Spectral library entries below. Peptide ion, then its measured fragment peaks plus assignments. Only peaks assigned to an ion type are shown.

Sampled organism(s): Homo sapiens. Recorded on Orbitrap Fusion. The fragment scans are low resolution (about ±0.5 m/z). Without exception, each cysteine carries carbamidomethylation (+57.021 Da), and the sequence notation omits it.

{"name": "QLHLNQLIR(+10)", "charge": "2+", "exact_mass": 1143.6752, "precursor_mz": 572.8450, "peak_list": {"110.13": [74, "imm H"],"185.11": [46, "y1"],"214.14": [29, "a2"],"224.15": [38, "b2-H2O"],"280.19": [7, "y2-H2O"],"298.20": [13, "y2"],"361.24": [14, "b3-H2O"],"362.19": [50, "b3-NH3"],"363.15": [10, "b3-NH3 isotope"],"379.24": [18, "b3"],"411.27": [10, "y3"],"452.42": [91, "y7++"],"475.30": [7, "b4-NH3"],"539.39": [16, "y4"],"564.11": [63, "precursor-H2O++"],"606.39": [9, "b5"],"653.43": [84, "y5"],"654.38": [25, "y5 isotope"],"717.35": [9, "b6-NH3"],"766.49": [100, "y6"],"767.46": [36, "y6 isotope"],"830.40": [7, "b7-NH3"],"903.52": [85, "y7"],"904.51": [43, "y7 isotope"]}}
How sure: 99%

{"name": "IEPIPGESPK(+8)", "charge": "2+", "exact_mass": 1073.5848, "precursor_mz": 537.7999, "peak_list": {"137.12": [16, "y1-H2O"],"155.04": [9, "y1"],"215.18": [33, "a2"],"234.12": [5, "y2-H2O"],"243.10": [18, "b2"],"252.18": [9, "y2"],"311.76": [17, "y6++"],"339.24": [6, "y3"],"604.28": [7, "y6-H2O"],"622.35": [100, "y6"],"623.35": [23, "y6 isotope"],"832.46": [29, "y8"],"833.42": [12, "y8 isotope"]}}
How sure: 99%

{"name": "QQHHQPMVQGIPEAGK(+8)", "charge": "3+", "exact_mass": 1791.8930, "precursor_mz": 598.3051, "peak_list": {"155.11": [10, "y1"],"212.15": [13, "y2"],"229.08": [14, "a2"],"257.20": [10, "b2"],"266.18": [13, "b4++ or y3-NH3"],"283.19": [39, "y3"],"330.20": [20, "b5++"],"376.22": [10, "b3-H2O"],"378.84": [18, "b6++"],"394.21": [9, "b3"],"412.33": [10, "y4"],"444.29": [13, "b7++"],"509.27": [100, "y5"],"510.22": [29, "y5 isotope"],"513.19": [14, "b4-H2O or y14+++"],"514.20": [18, "b4-NH3"],"531.23": [16, "b4"],"622.39": [9, "y6"],"659.31": [13, "b5"],"679.38": [18, "y7"],"807.36": [9, "y8"],"870.35": [9, "b7-NH3"],"906.46": [12, "y9"]}}
How sure: 99%

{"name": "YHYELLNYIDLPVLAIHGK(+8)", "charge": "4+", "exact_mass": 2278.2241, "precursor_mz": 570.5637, "peak_list": {"212.07": [14, "y2"],"273.10": [9, "a2"],"301.07": [52, "b2"],"349.16": [54, "y3"],"421.83": [82, "y8++"],"462.25": [20, "y4"],"464.19": [30, "b3"],"533.34": [35, "y5"],"534.30": [15, "y5 isotope"],"593.21": [36, "b4"],"594.13": [16, "b4 isotope"],"646.40": [65, "y6"],"647.34": [20, "y6 isotope"],"678.27": [23, "a5"],"706.29": [65, "b5"],"707.24": [33, "b5 isotope"],"745.41": [23, "y7"],"819.34": [29, "b6"],"820.35": [17, "b6 isotope"],"842.50": [100, "y8"],"843.50": [43, "y8 isotope"],"933.43": [21, "b7"],"955.52": [8, "y9"],"1070.58": [20, "y10"],"1071.57": [10, "y10 isotope"],"1096.49": [12, "b8"]}}
How sure: 99%